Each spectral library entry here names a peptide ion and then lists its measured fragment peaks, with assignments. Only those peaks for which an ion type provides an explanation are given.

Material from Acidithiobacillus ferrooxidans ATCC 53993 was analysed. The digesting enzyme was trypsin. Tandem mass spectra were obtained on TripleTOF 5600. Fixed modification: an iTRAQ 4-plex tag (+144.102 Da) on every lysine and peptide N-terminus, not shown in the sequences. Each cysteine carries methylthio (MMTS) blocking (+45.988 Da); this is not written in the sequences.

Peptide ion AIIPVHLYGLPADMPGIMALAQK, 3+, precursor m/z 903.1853
442.318=100 <b3>
1072.643=92 <y9>
638.440=91 <b5>
775.495=80 <b6>
291.213=77 <y1>
284.122=58 <internal PAD>
674.435=58 <y5>
490.300=47 <y3>
1108.651=47 <b9>
329.227=43 <b2>
805.466=42 <y6>
402.247=37 <y2-NH3>
603.386=37 <y4>
975.552=36 <y8>
1221.752=35 <b10>
268.164=35 <internal GLP>
110.070=34 <immonium H>
399.201=34 <internal MPGI>
888.574=34 <b7>
918.541=27 <y7>
419.268=26 <y2>
429.250=26 <internal IMAL>
583.324=25 <internal PGIMAL>
539.354=24 <b4>
How sure: very strong, 99%

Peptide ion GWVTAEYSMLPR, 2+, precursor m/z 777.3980
1553.784=100 <prec>
1067.525=69 <y9>
1166.586=36 <y10>
388.209=26 <b2>
966.468=25 <y8>
766.387=22 <y6>
895.431=19 <y7>
1352.681=18 <y11>
603.329=16 <y5>
1049.515=16 <y9-H2O>
459.277=15 <a3>
570.313=15 <b4-H2O>
659.350=12 <b5>
255.143=12 <y2-NH3>
302.132=10 <internal TAE>
How sure: very strong, 99%

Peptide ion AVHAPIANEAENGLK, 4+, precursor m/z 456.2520
291.213=100 <y1>
452.271=85 <b3>
315.215=35 <b2>
424.276=30 <a3>
705.452=28 <a6>
404.298=27 <y2>
461.321=25 <y3>
145.110=22 <whole tag>
110.072=19 <immonium H>
216.148=18 <b1>
575.362=17 <y4>
558.328=17 <y4-NH3>
523.311=16 <b4>
102.055=15 <immonium E>
918.516=13 <b8>
687.372=12 <y5-NH3>
733.445=12 <b6>
804.488=12 <b7>
287.216=11 <a2>
282.179=8 <internal API>
620.358=7 <b5>
How sure: very strong, 99%